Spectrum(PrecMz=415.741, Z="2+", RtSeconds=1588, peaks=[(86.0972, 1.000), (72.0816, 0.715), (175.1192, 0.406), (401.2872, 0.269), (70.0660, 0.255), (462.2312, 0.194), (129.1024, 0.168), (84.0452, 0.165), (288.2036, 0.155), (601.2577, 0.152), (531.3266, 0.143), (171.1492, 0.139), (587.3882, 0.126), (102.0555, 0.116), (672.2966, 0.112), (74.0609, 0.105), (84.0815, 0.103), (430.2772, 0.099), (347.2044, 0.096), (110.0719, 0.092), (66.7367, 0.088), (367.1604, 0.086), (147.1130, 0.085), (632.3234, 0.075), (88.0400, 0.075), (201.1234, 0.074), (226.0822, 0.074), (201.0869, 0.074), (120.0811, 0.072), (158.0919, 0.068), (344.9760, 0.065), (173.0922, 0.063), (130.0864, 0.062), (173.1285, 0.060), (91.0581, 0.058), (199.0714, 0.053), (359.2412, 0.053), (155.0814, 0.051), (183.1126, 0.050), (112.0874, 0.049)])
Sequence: ENSVILR [35%]; else EAVTAALR [35%]; else anything else [30%]
Another sequence also explains some of the peaks.
Fragment ions for the leading candidate: 72.0816 imm. V, 84.0452 imm. E-H2O, 86.0972 imm. L/I, 102.0555 a1, 112.0874 imm. R-NH3, 158.0919 y1-NH3, 175.1192 y1, 226.0822 b2-H2O, 288.2036 y2, 401.2872 y3, 587.3882 y5

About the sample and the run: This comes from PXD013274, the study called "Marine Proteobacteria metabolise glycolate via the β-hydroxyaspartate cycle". This sample is of Paracoccus denitrificans PD1222 origin. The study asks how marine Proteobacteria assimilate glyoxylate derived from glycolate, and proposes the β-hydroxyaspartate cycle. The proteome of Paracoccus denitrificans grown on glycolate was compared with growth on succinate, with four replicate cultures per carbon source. Protein cleavage by trypsin. Instrument for these spectra: Q Exactive.